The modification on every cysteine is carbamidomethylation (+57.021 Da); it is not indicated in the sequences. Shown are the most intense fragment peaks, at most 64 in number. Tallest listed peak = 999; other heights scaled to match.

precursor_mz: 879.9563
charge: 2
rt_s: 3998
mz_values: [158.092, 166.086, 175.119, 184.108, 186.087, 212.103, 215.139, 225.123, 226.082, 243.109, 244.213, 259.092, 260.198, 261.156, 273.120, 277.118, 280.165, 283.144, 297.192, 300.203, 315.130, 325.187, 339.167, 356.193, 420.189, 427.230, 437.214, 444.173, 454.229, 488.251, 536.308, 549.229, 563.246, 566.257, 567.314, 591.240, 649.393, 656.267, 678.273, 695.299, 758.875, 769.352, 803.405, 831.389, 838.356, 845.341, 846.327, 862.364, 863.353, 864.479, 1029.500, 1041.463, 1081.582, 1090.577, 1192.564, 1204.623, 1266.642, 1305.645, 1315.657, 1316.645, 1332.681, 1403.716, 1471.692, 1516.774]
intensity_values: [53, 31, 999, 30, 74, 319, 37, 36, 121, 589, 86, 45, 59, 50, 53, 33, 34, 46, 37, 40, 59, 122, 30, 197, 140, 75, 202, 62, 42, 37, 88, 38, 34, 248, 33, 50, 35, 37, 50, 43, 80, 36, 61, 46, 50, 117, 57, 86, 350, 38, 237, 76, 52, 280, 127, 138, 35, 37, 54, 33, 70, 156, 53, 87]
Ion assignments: 260.198: y2 +IK | 536.308: y4 +FE | 649.393: y5 +I | 864.479: y7 +NT | 1090.577: y9 +PE | 1204.623: y10 +N | 1332.681: y11 +Q | 1403.716: y12 +A | 243.109: b2 +NQ | 356.193: b3 +I | 427.230: b4 +A | 1315.657: y11-17 | 226.082: b2-17 | 339.167: b3-17
Suggested sequence: NQIAQNPENTIFEIK
Certainty: 99%
Modified residues: none; Monoisotopic mass: 1757.8948 Da; Precursor mass error: +1.8 ppm; Share of listed intensity explained: 29%; Bond coverage: 9 of 14; Species: Entamoeba histolytica; Observed mass: 1757.898 Da; Order taken from the database: N1-Q2, P7-E8, N9-T10, F12-E13, I14-K15

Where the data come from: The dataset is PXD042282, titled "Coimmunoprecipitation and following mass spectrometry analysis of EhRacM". Biological source: Entamoeba histolytica HM-1:IMSS. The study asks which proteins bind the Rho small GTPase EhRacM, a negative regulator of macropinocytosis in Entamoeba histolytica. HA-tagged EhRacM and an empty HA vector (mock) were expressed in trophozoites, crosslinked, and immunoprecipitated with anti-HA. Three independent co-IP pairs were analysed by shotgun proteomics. The sample: strain: HM-1:IMSS; material: trophozoites; genotype: HA-EhRacM overexpression; treatment: DSP crosslinking; medium: BIS medium; extract: anti-HA co-immunoprecipitation eluate. Protease: trypsin. Data were collected on Orbitrap Fusion Lumos.